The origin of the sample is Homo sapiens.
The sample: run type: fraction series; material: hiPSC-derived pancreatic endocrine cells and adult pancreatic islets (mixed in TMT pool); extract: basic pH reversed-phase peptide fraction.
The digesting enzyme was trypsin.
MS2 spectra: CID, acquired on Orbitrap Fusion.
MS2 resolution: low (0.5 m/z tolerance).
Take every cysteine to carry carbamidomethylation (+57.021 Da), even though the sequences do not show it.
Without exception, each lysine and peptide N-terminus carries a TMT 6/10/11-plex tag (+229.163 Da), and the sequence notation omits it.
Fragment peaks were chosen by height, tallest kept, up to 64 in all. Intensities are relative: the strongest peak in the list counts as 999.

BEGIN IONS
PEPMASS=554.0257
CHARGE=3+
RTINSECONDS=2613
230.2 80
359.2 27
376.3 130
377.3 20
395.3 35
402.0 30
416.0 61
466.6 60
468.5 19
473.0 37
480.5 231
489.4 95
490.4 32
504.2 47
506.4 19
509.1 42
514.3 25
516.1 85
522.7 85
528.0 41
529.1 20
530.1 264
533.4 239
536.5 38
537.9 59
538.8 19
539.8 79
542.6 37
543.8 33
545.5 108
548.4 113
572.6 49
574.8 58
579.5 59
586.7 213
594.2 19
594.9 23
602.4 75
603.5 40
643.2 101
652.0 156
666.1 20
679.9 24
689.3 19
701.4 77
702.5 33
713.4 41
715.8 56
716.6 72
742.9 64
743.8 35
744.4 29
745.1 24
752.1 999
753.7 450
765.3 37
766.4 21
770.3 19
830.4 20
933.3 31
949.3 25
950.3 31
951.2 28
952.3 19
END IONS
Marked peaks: y1 +K 376.3, y2 +I 489.4, y3 +L 602.4, y4++ +K 480.5, y5++ +D 537.9, y7++ +DL 652.0, b4 701.4, b5++ +K 530.1, b6++ +L 586.7, b7++ or y7-H2O++ 643.2, parent-H2O+++ 548.4, y1 iso1 377.3, y2 iso1 490.4, y3 iso1 603.5, b4 iso1 702.5
Rank 1: QDLDKLIK
Conf.: 70%
Not ruled out: ENKEVILK (10%); ENEVLKIK (5%)
The fragments do not clearly separate these candidates.
Observed mass: 1659.055 Da